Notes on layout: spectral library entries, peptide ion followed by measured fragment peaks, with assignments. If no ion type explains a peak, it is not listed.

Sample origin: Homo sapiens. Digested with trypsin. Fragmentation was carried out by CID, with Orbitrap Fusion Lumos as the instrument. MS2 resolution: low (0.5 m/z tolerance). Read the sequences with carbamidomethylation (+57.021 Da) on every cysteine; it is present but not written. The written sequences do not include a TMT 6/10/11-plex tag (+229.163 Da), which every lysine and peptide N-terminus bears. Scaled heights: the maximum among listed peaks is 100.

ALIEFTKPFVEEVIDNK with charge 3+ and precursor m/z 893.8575
-----
* 414.41	28 (b2)
* 490.34	50 (y2)
* 631.52	83 (b7^2)
* 656.45	33 (b4)
* 718.40	25 (y4)
* 803.24	41 (b10^2)
* 867.65	32 (b11^2)
* 932.30	58 (b12^2)
* 938.86	24 (y12^2)
* 981.75	82 (b13^2)
* 1012.96	36 (y13^2)
* 1038.21	29 (b14^2)
* 1075.61	21 (y7)
* 1076.89	41 (y14^2)
* 1095.84	98 (b15^2)
* 1152.87	22 (b16^2)
* 1261.79	100 (b7)
* 1262.91	34 (b7 iso1)
* 1418.75	48 (y10)
* 1419.77	34 (y10 iso1)
-----
Confidence: almost certain